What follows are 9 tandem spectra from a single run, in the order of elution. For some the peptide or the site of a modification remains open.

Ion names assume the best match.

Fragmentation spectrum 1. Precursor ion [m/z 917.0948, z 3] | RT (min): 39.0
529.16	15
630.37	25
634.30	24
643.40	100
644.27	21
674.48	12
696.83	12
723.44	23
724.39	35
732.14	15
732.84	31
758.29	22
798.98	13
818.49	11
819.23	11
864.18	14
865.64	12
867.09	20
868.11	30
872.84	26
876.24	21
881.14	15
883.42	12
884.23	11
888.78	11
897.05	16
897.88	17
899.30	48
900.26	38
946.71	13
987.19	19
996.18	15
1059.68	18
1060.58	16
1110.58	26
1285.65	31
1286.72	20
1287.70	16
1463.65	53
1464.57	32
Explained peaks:
529.16 → y4
630.37 → y5
643.40 → y11++
723.44 → b14-H2O++
732.14 → b14++
758.29 → y6
876.24 → b8
946.71 → b18++
987.19 → b19-H2O++
996.18 → b19++
1059.68 → y9
1110.58 → b21++
1285.65 → y11
1286.72 → y11 13C
1463.65 → b14
1464.57 → b14 13C
Peptide matches:
- AQAEPIEHDNSDGVPETTVQTPQER isolated at M+1 90%
Elemental formula: C113H178N34O46; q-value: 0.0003

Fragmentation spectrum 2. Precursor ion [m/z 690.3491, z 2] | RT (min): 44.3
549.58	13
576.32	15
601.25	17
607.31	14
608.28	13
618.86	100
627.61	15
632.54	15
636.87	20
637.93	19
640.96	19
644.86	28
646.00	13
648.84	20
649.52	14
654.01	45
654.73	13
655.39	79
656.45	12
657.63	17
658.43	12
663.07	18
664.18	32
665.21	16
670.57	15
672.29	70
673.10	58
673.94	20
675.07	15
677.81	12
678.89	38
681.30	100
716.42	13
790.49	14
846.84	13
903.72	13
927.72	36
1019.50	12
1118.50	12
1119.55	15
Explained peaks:
576.32 → y5
672.29 → b6-H2O or y6-NH3
681.30 → precursor-H2O++
790.49 → y7
1019.50 → y9 or b9
1118.50 → y10 or b10
Peptide matches:
- LM[+15.9949]VNDTIDTVNK isolated at M+1 45%
- LM[+15.9949]VNDTINTVDK isolated at M+1 5%
More than one sequence is compatible with the scan.

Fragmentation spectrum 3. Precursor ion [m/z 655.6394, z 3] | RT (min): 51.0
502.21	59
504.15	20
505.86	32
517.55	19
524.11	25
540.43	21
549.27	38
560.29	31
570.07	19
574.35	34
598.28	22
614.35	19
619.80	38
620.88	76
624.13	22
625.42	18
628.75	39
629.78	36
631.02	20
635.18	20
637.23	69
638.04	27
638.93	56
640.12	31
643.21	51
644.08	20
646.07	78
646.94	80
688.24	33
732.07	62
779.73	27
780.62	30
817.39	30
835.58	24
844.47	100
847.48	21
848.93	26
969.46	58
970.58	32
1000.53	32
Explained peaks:
502.21 → y4
517.55 → b9++
574.35 → b10++
625.42 → y11-H2O++
638.93 → b11++
688.24 → y6
732.07 → b13++
779.73 → y14++
780.62 → b14++
817.39 → y7
835.58 → y15-H2O++
844.47 → y15++
Peptide matches:
- LYEGAYHSILEGEPDDR isolated at M+1 99%
Elemental formula: C86H126N22O31; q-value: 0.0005

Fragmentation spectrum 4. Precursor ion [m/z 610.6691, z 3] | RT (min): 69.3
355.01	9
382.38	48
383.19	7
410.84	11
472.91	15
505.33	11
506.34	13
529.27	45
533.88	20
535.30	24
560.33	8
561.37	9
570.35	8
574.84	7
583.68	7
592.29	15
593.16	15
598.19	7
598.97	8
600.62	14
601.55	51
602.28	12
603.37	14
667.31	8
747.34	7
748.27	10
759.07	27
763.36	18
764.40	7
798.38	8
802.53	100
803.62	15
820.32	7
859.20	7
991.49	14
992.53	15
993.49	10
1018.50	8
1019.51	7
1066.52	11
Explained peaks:
382.38 → y7++
410.84 → y8++
472.91 → y10-H2O++
505.33 → b12++
529.27 → y11-H2O++
533.88 → b13++
602.28 → y13++
763.36 → y7
764.40 → y7 13C
820.32 → y8
991.49 → b12-H2O
1066.52 → b13
Peptide matches:
- AGLEALAGALAAGPPPEPAR isolated at M+1 60%

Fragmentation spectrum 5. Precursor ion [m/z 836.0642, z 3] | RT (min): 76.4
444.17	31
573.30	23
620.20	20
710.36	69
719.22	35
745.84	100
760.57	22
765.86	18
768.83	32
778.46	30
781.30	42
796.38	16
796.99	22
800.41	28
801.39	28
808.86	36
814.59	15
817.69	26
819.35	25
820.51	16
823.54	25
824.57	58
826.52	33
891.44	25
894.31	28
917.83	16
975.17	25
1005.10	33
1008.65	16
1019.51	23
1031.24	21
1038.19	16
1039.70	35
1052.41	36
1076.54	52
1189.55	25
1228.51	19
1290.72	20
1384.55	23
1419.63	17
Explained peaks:
768.83 → y14++
824.57 → y15++
917.83 → y16++
975.17 → y17++
1039.70 → y18++
1189.55 → y21++
Peptide matches:
- GADALENWLYTNGFPATSIHGDR isolated at M+1 85%
Elemental formula: C111H161N31O36; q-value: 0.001

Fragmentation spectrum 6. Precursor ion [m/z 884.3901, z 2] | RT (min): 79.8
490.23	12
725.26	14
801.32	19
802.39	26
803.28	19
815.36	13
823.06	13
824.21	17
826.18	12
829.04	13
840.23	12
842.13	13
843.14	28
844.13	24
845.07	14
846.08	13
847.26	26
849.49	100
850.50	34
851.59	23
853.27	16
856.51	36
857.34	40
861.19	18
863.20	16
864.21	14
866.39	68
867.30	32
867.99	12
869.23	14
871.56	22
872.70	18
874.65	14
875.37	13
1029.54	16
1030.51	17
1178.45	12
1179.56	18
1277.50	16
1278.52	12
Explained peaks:
490.23 → y4
849.49 → b7
850.50 → b7 13C
1178.45 → b10 or y10
1277.50 → b11
1278.52 → b11 13C
Peptide matches:
- AMWEAEMDDVVSDLR isolated at M+1 25%

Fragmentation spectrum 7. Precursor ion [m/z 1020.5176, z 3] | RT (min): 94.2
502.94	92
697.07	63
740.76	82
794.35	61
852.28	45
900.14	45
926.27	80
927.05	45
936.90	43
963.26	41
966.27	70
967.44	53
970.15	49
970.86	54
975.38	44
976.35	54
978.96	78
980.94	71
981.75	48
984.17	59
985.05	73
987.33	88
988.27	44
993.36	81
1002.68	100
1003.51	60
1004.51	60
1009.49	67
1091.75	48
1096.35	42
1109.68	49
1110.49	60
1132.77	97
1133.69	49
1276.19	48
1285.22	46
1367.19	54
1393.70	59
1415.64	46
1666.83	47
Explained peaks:
697.07 → y12++
794.35 → b7
900.14 → y16++
975.38 → b19++
1096.35 → b21++
1109.68 → y9
1132.77 → y21++
1415.64 → b14
Peptide matches:
- VLADTFFGPPDVGVYSPSVQNTLYLMAR isolated at M+2 50%
- VLADTFFGPPDVGVYSPSVQ[+0.9840]NTLYLMAR isolated at M+1 20%
- VLADTFFGPPDVGVYSPSVQN[+0.9840]TLYLMAR isolated at M+1 10%
The 1 Da shift has two readings: isotope or deamidation.

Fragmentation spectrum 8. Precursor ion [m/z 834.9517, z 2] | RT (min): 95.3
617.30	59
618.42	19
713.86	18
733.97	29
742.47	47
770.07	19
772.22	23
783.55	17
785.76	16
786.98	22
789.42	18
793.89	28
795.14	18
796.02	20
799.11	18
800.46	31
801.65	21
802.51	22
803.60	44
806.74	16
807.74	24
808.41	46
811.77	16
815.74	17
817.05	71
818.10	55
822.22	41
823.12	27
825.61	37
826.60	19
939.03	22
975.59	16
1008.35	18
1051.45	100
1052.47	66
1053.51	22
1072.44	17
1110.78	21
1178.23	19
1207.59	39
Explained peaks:
617.30 → b6
618.42 → b6 13C
742.47 → y12++
789.42 → y6-H2O
799.11 → y13++
825.61 → precursor-H2O++
1051.45 → y8
1052.47 → y8 13C
1207.59 → y10
Peptide matches:
- AIYLGVPFVAEWFR isolated at M+1 50%

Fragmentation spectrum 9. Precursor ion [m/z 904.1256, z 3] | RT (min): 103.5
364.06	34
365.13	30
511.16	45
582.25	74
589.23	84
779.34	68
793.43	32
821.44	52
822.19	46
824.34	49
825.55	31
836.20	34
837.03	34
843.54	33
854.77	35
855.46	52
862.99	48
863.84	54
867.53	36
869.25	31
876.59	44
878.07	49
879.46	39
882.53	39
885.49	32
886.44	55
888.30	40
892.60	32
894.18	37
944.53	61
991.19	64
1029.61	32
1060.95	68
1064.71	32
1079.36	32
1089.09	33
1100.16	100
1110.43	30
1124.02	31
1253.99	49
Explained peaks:
364.06 → y3
511.16 → y4
582.25 → y5
589.23 → b6
779.34 → b15++
824.34 → y7
836.20 → b16++
854.77 → y15++
1060.95 → y19++
1064.71 → b20++
1100.16 → b21++
1110.43 → y20++
1253.99 → b23++
Peptide matches:
- YLAAAVPDEAAQMLLLQSIEAFC[+57.0215]GK isolated at M+1 90%
Elemental formula: C121H193N29O37S2; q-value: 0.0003

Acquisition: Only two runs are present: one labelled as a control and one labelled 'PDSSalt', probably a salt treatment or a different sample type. The digestion used trypsin. Dissociation method: CID. Fragment m/z values are accurate only to about 0.5.